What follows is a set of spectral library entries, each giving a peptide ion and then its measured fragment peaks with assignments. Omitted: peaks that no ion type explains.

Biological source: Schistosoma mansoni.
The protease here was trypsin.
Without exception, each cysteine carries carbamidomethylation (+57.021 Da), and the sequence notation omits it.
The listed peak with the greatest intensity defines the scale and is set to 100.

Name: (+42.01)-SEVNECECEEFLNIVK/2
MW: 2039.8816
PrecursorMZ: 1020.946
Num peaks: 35
147.113 36 y1
200.140 7 LN-CO internal
214.119 7 VN internal
226.082 7 NE-H2O internal
228.134 18 LN internal
241.082 100 b2-H2O
244.093 25 NE internal
246.181 37 y2
259.093 64 b2
272.070 7 EC-H2O internal
290.081 22 EC internal
330.166 24 a3
341.218 5 LNI internal
343.161 18 EVN internal
358.161 45 b3
359.264 7 y3
375.204 11 FLN internal
401.113 11 ECE-H2O internal
404.123 13 NEC internal
419.123 16 ECE internal
450.112 17 CEC internal
473.309 45 y4
533.167 5 NECE internal
579.153 4 ECEC internal
583.234 8 b5-H2O
586.393 32 y5
601.247 33 b5
733.459 26 y6
862.503 21 y7
991.543 10 y8
1134.547 7 y9-NH3
1151.576 44 y9
1280.617 12 y10
1440.647 26 y11
1683.728 9 y13
Est. probability: 99%

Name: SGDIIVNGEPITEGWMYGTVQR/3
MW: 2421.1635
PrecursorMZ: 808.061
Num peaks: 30
175.119 23 y1
183.149 14 PI-CO internal
211.144 4 PI internal
214.119 4 VN internal
244.108 4 GW internal
260.088 27 b3
286.151 6 y2-NH3
288.120 5 TEG internal
294.182 5 PIT-H2O internal
303.178 5 y2
312.193 4 PIT internal
345.178 15 a4
373.173 20 b4
402.247 5 y3
441.235 11 EPIT internal
458.261 9 a5
486.262 29 b5
503.294 6 y4
560.315 71 y5
585.325 6 b6
723.377 100 y6
769.370 4 y13(2+)
836.406 5 y7-H2O
854.418 86 y7
862.417 7 y15(2+)
1040.494 25 y8
1097.517 52 y9
1226.561 12 y10
1327.606 31 y11
1537.752 5 y13
Est. probability: 99%

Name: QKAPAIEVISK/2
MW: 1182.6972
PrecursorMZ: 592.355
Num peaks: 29
84.045 13 imm E-H2O
84.081 33 imm K-NH3
86.097 76 imm L/I
101.071 5 a1
102.055 5 imm E
129.102 67 y1-H2O
130.086 13 y1-NH3
147.113 16 y1
234.145 24 y2
239.150 40 b2-H2O
240.135 31 b2-NH3
257.162 6 b2
310.187 6 b3-H2O
311.171 19 b3-NH3
328.198 15 b3
347.229 6 y3
411.224 20 PAIE internal
446.298 6 y4
510.292 35 PAIEV internal
575.341 13 y5
583.350 6 prec-H2O(2+)
623.378 7 PAIEVI internal
688.425 21 y6
720.404 5 b7-H2O
759.460 9 y7
819.469 19 b8-H2O
856.514 100 y8
927.551 66 y9
932.558 12 b9-H2O
Est. probability: 99%